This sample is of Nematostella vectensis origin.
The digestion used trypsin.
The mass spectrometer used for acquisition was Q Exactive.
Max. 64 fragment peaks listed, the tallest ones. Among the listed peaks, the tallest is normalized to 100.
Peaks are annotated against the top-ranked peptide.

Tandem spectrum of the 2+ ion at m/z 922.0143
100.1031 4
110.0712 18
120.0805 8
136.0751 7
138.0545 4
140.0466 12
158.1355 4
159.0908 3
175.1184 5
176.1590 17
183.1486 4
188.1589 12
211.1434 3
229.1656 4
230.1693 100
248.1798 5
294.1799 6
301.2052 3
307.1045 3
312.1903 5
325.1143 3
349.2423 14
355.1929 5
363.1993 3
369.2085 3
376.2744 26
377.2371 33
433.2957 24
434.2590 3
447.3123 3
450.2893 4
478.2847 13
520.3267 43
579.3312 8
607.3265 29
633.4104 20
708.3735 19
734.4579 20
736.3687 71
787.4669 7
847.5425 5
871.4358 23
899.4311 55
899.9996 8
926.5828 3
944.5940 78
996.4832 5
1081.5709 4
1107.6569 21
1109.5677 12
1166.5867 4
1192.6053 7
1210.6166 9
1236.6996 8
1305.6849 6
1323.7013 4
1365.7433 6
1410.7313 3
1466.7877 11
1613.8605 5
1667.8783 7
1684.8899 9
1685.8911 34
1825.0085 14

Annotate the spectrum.
376.2744 -> y_1 +K[TMT6plex], 433.2957 -> y_2 +G, 520.3267 -> y_3 +S, 633.4104 -> y_4 +I, 734.4579 -> y_5 +T, 847.5425 -> y_6 +L, 944.5940 -> y_7 +P, 1107.6569 -> y_8 +Y, 1236.6996 -> y_9 +E, 1365.7433 -> y_10 +E, 1466.7877 -> y_11 +T, 377.2371 -> b_1 +[TMT6plex]-F, 478.2847 -> b_2 +T, 607.3265 -> b_3 +E, 736.3687 -> b_4 +E, 899.4311 -> b_5 +Y, 996.4832 -> b_6 +P, 1109.5677 -> b_7 +L, 1210.6166 -> b_8 +T, 1323.7013 -> b_9 +I, 1410.7313 -> b_10 +S, 926.5828 -> y_7-H2O, 1192.6053 -> b_8-H2O, 1305.6849 -> b_9-H2O, 349.2423 -> a_1, 450.2893 -> a_2, 579.3312 -> a_3, 708.3735 -> a_4, 871.4358 -> a_5, 1081.5709 -> a_7, 183.1486 -> PL-CO internal, 211.1434 -> PL internal, 294.1799 -> PLT-H2O internal, 312.1903 -> PLT internal, 120.0805 -> imm(F), 136.0751 -> imm(Y), 230.1693 -> cleaved tag

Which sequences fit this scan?
  [TMT6plex]-FTEEYPLTISGK[TMT6plex] (confidence 99%)

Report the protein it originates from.
Medium-chain acyl-CoA ligase ACSF2, mitochondrial (NEMVEDRAFT_v1g237955, A7RFX5), residues 617 to 628.